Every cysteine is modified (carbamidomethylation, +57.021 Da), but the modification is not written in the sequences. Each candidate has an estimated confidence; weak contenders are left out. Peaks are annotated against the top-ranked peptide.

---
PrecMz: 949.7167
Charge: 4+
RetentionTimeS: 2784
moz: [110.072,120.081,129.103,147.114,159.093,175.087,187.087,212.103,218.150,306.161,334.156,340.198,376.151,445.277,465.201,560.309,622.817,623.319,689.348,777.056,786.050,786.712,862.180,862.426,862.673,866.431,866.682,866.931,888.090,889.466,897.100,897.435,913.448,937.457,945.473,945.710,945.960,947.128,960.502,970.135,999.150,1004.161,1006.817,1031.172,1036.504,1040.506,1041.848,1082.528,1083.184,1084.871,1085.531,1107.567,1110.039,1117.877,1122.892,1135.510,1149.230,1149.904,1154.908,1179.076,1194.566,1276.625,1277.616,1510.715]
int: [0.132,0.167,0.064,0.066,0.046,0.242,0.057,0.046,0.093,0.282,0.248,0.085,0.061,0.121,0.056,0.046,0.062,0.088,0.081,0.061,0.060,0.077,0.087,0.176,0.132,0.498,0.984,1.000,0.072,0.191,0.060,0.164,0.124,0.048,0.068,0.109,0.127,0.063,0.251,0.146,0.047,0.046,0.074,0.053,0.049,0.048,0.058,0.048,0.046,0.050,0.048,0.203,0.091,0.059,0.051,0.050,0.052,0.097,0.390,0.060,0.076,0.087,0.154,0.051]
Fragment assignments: y1 = 147.114, y2 = 218.150, y4 = 445.277, y5 = 560.309, y6 = 689.348, y8 = 889.466, y9 = 960.502, y10 = 1107.567, y11(2+) = 622.817, y24(3+) = 970.135, y26(3+) = 1041.848, y29(3+) = 1154.908, y29(4+) = 866.431, b2 = 334.156, b20(2+) = 1276.625, b21(3+) = 897.100, b25(3+) = 1036.504, b27(3+) = 1117.877, y1-H2O = 129.103, b19-NH3(2+) = 1194.566, a2 = 306.161, parent-NH3(4+) = 945.473, internal-PNK = 340.198, imm H = 110.072, imm F = 120.081, imm W = 159.093, y11(2+) M+1 = 623.319, y29(4+) M+1 = 866.682, y29(4+) M+2 = 866.931, b21(3+) M+1 = 897.435
Interpretation: FWPNKNTYKSIQMMRQYTSFHFASLEDVQAK
Certainty: 90%
Modified residues: none | Formula: C173H255N45O48S2 | Precursor error: +1.0 ppm | Matched intensity: 69% | Taxon: Homo sapiens | Residues whose order the peaks leave open: F1-W2, P3-K5, N6-T7, Y8-F20, S24-L25, V28-Q29

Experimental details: The material is from Homo sapiens. Digestion: trypsin. Fragmentation used: HCD.